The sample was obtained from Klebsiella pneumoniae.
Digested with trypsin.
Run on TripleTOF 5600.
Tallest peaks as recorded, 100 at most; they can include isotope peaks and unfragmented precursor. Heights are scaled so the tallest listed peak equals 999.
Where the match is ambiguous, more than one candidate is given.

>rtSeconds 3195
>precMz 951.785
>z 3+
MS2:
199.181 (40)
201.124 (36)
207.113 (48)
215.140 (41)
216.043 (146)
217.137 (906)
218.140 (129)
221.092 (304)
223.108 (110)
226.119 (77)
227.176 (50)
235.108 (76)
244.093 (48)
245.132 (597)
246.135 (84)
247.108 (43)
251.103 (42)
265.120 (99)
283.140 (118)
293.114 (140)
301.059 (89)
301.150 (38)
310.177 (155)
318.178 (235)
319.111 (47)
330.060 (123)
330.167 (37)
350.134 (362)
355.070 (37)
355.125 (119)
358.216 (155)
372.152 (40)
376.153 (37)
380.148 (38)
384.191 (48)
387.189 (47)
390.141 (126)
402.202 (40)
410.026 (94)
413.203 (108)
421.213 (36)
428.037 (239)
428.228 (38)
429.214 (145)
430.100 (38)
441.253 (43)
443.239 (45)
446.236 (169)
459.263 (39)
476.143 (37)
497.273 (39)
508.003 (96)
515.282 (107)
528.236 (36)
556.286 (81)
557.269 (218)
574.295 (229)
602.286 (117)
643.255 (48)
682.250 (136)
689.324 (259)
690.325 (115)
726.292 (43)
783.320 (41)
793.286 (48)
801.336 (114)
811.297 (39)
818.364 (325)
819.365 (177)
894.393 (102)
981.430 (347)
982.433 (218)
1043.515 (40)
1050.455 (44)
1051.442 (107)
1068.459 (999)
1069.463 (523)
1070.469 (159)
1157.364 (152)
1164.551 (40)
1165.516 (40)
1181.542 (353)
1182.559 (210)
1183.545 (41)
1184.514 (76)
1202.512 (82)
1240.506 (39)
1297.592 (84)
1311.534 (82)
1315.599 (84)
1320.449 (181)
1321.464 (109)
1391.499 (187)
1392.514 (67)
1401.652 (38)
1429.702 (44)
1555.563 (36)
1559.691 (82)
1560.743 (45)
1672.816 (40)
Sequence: MILTDGKPTVDDDTGLISYEDQQGNK (99%)
Modifications: none
Chemical formula: C120H193N31O47S
Theoretical neutral mass: 2852.3386 Da
Intensity explained: 61%
Cleavages seen: 12 of 25
Residues whose order the peaks leave open: M1-I2, G6-D13, T14-L16, D21-Q22, G24-K26
Fragment matches: y9 (1068.459) | a2 (217.137) | b2 (245.132) | y9+i (1069.463) | y10 (1181.542) | y8 (981.430) | y7 (818.364) | y6 (689.324) | y3 (318.178) | b5 (574.295) | y5-17 (557.269) | y8+i (982.433) | y7+i (819.365) | y4 (446.236) | y9+2i (1070.469) | b3 (358.216) | y4-17 (429.214) | int YE (293.114) | a2+i (218.140) | y6+i (690.325) | y7-17 (801.336) | int SY-28 (223.108) | int PTVD (413.203) | y9-17 (1051.442) | int YE-28 (265.120) | b2+i (246.135) | b5-18 (556.286) | int IL (227.176) | int DQ (244.093) | int PTVDDD (643.255) | int LTDG (387.189) | y9-18 (1050.455) | b4-18 (441.253) | int SY (251.103) | int LT (215.140) | b16 (1672.816) | int DQQ (372.152) | int IL-28 (199.181) | b4 (459.263) | b13 (1401.652) | y4-18 (428.228) | y3-17 (301.150) | int SYE (380.148) | int LTD (330.167) | int TV (201.124)